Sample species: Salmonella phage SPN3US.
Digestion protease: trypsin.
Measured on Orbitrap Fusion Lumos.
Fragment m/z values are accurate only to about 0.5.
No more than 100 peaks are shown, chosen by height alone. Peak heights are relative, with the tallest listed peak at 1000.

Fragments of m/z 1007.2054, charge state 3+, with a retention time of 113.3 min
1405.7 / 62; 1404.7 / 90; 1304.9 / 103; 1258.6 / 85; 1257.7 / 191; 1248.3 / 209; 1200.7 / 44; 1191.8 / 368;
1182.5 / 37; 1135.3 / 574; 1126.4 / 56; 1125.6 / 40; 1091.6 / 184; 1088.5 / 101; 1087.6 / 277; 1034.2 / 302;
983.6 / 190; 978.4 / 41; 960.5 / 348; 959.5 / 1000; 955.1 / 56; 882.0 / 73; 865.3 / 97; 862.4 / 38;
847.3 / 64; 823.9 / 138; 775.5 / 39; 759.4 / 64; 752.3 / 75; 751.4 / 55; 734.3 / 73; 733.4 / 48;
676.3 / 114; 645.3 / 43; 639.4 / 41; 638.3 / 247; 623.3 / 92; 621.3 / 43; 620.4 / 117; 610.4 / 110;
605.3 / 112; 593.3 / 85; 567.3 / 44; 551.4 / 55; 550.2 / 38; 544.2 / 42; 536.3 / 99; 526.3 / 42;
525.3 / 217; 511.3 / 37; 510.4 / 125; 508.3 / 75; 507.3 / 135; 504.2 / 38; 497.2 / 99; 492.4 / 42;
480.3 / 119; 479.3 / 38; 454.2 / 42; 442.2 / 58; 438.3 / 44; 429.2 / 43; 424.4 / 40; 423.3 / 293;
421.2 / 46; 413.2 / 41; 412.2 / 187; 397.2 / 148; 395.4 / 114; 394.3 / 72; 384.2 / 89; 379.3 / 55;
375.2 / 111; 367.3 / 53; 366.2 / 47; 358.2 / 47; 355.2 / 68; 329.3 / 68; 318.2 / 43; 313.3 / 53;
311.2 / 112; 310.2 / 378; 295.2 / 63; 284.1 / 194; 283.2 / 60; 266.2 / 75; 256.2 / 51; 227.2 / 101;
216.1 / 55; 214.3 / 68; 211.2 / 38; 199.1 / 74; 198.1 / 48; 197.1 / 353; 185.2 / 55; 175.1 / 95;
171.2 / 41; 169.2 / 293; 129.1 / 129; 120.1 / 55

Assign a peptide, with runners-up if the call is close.
GASPVLLISDTGFDELFGLKPSVATESLR (prob. 99%)

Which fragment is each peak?
959.5: y9
1135.3: y21 2+
1191.8: y22 2+
960.5: y9 13C
1034.2: y19 2+
1087.6: y10
638.3: b7
525.3: b6
1248.3: y23 2+
1257.7: y12
983.6: y18 2+
412.2: b5
1091.6: y20 2+
823.9: y15 2+
507.3: b6-H2O
129.1: b2
480.3: y9 2+
620.4: b7-H2O
676.3: y6
605.3: y5
375.2: y3
1304.9: y24 2+
1088.5: y10 13C
175.1: y1
1404.7: y13
384.2: a5
394.3: b5-H2O
759.4: y14 2+
295.2: b4-H2O
1405.7: y13 13C
955.1: y17 2+
120.1: Imm-F
216.1: b3
733.4: b8-H2O
358.2: y3-NH3
1200.7: y11
621.3: b7-H2O 13C
526.3: b6 13C
639.4: b7 13C
413.2: b5 13C
775.5: y7
504.2: y4
862.4: y8

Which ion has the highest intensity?
Ion y9 is the peak at m/z 959.5: the last 9 residues (PSVATESLR), charge 1+.

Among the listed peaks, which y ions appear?
y1, y3, y4, y5, y6, y7, y8, y9, y10, y11, y12, y13, y14, y15, y17, y18, y19, y20, y21, y22, y23 and y24.